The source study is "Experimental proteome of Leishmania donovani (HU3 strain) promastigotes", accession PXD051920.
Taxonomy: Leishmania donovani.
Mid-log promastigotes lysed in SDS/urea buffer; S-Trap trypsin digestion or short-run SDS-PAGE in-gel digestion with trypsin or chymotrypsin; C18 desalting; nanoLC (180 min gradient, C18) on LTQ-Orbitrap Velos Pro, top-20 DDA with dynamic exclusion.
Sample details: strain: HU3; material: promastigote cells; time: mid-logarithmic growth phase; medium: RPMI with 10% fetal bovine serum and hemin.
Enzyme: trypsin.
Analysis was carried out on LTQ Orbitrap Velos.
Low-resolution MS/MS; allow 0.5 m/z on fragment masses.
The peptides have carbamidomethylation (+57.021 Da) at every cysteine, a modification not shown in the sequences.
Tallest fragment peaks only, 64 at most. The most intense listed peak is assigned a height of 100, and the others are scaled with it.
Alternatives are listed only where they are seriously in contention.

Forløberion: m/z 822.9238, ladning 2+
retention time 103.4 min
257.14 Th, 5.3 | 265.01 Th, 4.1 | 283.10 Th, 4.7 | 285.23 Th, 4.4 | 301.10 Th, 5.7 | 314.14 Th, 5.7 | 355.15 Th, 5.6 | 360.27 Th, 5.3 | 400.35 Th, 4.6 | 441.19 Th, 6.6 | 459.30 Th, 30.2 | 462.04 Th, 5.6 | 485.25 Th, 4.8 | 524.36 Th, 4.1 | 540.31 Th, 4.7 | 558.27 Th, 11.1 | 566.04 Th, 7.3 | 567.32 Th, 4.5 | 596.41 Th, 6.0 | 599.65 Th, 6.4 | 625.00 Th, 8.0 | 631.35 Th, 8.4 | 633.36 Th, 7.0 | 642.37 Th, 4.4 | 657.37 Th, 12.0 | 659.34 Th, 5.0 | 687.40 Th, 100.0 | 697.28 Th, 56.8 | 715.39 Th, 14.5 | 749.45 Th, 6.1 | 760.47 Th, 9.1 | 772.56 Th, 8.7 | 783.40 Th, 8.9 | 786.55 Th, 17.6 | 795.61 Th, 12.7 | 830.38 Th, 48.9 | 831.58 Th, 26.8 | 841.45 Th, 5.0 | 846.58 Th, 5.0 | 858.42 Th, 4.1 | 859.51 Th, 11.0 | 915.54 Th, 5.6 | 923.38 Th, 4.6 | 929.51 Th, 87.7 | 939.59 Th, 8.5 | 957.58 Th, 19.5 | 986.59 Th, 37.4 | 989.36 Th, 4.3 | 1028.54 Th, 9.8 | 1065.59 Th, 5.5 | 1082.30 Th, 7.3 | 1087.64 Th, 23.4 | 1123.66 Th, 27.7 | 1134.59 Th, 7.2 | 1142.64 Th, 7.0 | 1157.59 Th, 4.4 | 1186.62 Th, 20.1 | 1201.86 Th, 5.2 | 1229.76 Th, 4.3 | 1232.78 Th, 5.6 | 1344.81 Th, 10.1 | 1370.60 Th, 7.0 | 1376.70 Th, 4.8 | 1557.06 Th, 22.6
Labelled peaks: 257.14 [y3-H2O+], 459.30 [y5+], 540.31 [y6-H2O+], 558.27 [y6+], 631.35 [a5+], 642.37 [b5-NH3+], 657.37 [y7+], 659.34 [b5+], 749.45 [y14++], 786.55 [y8+], 841.45 [b7-H2O+], 859.51 [b7+], 915.54 [y9+], 986.59 [y10+], 1087.64 [b9+], 1123.66 [y11+], 1186.62 [b10+], 1370.60 [b12+]
Top candidate: FVFQHAEEVVPSGAK, almost certain, 99%
Calculated mass: 1643.8308 Da | Precursor error: +1.4 ppm | Intensity explained: 28%